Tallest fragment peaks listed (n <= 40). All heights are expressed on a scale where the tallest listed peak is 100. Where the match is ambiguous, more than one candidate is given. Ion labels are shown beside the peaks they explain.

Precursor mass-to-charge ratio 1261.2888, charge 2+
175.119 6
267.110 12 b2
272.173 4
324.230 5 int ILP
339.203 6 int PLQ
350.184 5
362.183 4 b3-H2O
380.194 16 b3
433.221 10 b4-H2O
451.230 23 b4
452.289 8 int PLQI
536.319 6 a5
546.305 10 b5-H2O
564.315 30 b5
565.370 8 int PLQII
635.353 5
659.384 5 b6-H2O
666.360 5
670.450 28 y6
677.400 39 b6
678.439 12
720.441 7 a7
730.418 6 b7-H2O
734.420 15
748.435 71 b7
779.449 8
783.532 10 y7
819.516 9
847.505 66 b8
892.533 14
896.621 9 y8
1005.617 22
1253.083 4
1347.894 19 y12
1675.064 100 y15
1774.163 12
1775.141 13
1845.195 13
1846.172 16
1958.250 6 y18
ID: EHLALLAVPMVPLQIILPLIISK - firm
Mass error: +5.9 ppm
Intensity explained: 76%
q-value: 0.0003
Source protein: Acetyl-coenzyme A transporter 1 (SLC33A1, O00400)
Protein positions: 343-365
Organism: Homo sapiens
Residues the ladder does not order: E1-H2, P9-V11, P12-I15, P18-K23

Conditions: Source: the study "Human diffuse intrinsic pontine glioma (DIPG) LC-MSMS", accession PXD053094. Species: Homo sapiens. Conditions of this sample: material: anti-Flag immunoprecipitate from whole-cell lysate; extract: Flag affinity pull-down, SDS-PAGE gel bands. Protease: trypsin. How were the spectra acquired? On Q Exactive HF, using HCD.